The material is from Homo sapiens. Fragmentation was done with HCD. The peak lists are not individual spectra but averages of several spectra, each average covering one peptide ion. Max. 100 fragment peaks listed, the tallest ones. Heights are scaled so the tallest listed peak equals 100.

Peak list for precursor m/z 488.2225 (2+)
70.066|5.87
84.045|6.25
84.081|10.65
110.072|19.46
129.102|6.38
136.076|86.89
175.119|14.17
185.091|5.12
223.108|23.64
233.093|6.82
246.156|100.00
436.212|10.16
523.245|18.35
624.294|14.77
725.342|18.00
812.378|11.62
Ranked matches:
1. YSTTSSSSR, 99%
Modifications: none; Molecular formula: C38H62N12O18; Intensity explained: 57%; Bonds covered: 6 of 8
Peak annotations: {"136.076": "imm Y", "175.119": "y1", "223.108": "a2", "233.093": "b2-H2O", "436.212": "y4", "523.245": "y5", "624.294": "y6", "725.342": "y7", "812.378": "y8"}